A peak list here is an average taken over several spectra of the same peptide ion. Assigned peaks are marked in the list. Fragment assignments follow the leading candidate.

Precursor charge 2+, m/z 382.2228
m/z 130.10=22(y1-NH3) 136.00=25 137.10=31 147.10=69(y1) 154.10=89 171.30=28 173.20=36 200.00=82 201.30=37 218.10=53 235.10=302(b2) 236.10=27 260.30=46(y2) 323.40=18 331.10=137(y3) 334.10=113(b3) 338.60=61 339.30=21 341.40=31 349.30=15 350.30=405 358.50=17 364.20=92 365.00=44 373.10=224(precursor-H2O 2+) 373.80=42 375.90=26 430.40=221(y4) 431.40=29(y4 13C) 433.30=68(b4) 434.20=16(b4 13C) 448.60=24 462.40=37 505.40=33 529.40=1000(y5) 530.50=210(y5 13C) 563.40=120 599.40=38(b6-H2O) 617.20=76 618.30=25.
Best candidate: SM[+15.9949]VVALK
Confidence: 99%
Calculated mass: 762.4310 Da
Bond coverage: 5 of 6
Protein match: Acetyl-CoA carboxylase (cut6, P78820)
Residues: 532-538
Species: Schizosaccharomyces pombe
Order not fixed by the main ion series: S1-M2

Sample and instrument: Biological source: Schizosaccharomyces pombe. Peptides were fragmented with CID. Low-resolution MS/MS; allow 0.5 m/z on fragment masses.